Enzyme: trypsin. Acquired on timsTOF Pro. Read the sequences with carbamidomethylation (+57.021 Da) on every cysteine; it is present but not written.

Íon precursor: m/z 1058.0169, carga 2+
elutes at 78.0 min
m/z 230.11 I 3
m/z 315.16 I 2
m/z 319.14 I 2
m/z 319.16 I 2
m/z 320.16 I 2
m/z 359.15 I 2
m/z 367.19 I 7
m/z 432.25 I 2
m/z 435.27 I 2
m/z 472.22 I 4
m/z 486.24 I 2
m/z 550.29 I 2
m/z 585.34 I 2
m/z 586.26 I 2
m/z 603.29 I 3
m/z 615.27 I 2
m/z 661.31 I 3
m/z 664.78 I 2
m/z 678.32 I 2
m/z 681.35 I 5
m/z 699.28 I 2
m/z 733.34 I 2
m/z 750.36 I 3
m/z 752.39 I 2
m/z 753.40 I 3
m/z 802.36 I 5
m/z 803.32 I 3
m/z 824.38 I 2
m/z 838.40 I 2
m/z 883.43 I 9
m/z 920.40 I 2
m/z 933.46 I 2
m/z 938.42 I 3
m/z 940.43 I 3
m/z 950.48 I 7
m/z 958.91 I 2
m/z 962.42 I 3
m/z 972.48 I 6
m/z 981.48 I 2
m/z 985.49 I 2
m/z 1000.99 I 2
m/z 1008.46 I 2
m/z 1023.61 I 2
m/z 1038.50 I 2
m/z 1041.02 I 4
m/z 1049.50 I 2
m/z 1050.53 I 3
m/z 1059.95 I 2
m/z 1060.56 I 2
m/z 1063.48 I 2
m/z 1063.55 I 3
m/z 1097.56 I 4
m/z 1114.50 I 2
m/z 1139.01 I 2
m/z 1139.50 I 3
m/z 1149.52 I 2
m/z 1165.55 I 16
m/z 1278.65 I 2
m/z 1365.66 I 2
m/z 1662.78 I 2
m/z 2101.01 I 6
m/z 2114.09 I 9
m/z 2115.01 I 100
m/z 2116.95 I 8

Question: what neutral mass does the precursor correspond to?
2114.019 Da = 2 × (m/z − 1.00728).

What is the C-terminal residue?
K (lysine).

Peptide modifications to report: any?
No reportable modification.

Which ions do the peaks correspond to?
precursor 2115.01 | y11 1165.55 | b9 950.48 | y18++ 972.48 | b5-NH3 472.22 | y6 661.31 | b7 750.36 | b6 603.29 | y8 938.42 | y19++ 1000.99 | y13 1365.66 | b7-NH3 733.34 | y7 824.38 | b3 319.14 | b6-NH3 586.26 | y3 319.16 | precursor-NH3++ 1049.50 | y12 1278.65 | y4 432.25 | b9-NH3 933.46 | y8-H2O 920.40

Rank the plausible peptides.
* NGFGLNFSIGGINYDNLDGK: 0.99

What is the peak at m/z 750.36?
m/z 750.36 = b7; the first 7 residues (NGFGLNF), charge 1+.